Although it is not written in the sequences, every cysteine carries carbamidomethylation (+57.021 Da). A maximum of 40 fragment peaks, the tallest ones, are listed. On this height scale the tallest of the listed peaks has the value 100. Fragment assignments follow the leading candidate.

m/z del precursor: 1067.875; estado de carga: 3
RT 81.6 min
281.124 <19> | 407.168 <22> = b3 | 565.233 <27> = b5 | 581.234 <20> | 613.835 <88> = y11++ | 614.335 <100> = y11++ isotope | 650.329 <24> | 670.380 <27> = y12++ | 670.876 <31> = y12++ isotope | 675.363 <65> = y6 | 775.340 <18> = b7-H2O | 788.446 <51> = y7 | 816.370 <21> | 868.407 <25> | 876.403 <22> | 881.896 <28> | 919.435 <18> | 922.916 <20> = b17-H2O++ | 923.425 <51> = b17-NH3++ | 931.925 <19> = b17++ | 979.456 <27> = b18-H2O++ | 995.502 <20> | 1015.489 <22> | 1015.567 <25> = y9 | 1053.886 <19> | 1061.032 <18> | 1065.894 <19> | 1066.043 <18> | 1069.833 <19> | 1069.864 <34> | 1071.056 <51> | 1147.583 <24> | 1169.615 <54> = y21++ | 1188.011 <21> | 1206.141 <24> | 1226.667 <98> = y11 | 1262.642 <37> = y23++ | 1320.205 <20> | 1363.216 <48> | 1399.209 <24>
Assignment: GYWASLDASTQTTHELTIPNNLIGCIIGR [probable]
Elemental formula: C140H221N39O45S | Theoretical neutral mass: 3200.5924 Da | Bond coverage: 9 of 28 | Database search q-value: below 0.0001 | Source protein: Poly(rC)-binding protein 1 (PCBP1, Q15365) | Position in protein: 269-297 | Stretches of unproven order: G1-W3, A4-S5, D7-A8, S9-T17, P19-N20, N21-L22, G24-R29

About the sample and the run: This sample is of Homo sapiens origin. Sample details: material: esophagogastric junction tissue. The proteins were cleaved with trypsin. Instrument used: autoflex.